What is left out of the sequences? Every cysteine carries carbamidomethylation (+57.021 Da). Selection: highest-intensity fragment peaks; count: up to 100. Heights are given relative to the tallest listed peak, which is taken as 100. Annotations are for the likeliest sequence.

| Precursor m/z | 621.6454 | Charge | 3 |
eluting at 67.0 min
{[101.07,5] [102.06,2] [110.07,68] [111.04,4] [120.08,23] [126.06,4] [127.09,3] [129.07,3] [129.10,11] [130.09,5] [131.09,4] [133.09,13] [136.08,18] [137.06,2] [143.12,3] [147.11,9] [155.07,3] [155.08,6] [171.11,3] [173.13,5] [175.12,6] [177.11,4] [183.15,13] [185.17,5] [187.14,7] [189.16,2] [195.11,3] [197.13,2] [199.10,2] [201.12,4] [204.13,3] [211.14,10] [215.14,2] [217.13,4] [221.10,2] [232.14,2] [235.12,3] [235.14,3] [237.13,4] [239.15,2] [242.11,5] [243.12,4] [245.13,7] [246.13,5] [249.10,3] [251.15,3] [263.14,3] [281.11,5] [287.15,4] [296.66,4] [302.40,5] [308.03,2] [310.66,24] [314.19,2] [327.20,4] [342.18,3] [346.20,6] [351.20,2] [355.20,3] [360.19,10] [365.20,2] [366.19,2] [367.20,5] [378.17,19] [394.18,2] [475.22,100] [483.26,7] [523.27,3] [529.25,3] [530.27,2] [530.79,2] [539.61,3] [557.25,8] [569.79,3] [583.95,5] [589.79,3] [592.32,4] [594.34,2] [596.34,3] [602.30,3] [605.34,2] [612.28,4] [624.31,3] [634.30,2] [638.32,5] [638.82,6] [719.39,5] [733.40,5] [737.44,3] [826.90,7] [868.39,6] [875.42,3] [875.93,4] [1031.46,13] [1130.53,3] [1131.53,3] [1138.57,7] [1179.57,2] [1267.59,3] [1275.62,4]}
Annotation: 101.07 [Q immonium], 110.07 [H immonium], 120.08 [F immonium], 127.09 [internal PG-28], 129.07 [internal GA], 136.08 [Y immonium], 155.08 [internal PG], 173.13 [internal SI-28], 183.15 [a_2], 195.11 [internal PP], 201.12 [internal SI], 211.14 [b_2], 217.13 [internal PF-28], 235.12 [internal HP], 235.14 [internal VY-28], 237.13 [internal HV], 242.11 [internal PGS], 245.13 [internal PF], 263.14 [internal VY], 281.11 [y_2], 327.20 [a_4], 342.18 [internal PPF], 355.20 [b_4], 365.20 [internal QHV], 367.20 [b_7^2], 378.17 [y_3], 394.18 [internal GAQH], 475.22 [y_4], 483.26 [internal PGSIQ], 583.95 [y_16^3], 596.34 [b_6], 612.28 [y_5], 634.30 [y_11^2], 733.40 [b_7], 826.90 [y_15^2], 868.39 [y_8], 875.42 [y_16^2], 875.93 [y_16^2 M+1], 1031.46 [y_9], 1130.53 [y_10], 1131.53 [y_10 M+1], 1267.59 [y_11]
Call: LPGSIQHVYGAQHPPFD [very strong, 99%]
Chemical formula: C86H123N23O24
Error: +1.7 ppm
Matched intensity: 61%
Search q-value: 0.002
Protein match: TBC1 domain family member 22A (TBC1D22A, Q8WUA7)
Species: Homo sapiens
Specificity: one end was not made by the enzyme

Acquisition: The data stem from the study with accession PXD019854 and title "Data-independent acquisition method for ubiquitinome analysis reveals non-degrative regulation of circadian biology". Source organism: Homo sapiens. Recorded for this sample: strain: U2OS; material: cells; treatment: MG132 (proteasome inhibitor); dose: 10 µM; time: 4 h; medium: DMEM with 10% fetal bovine serum; extract: diGly (K-ε-GG) antibody enrichment; fraction: pool P2. The digest was prepared with trypsin. The spectra come from Q Exactive, and fragmentation was by HCD.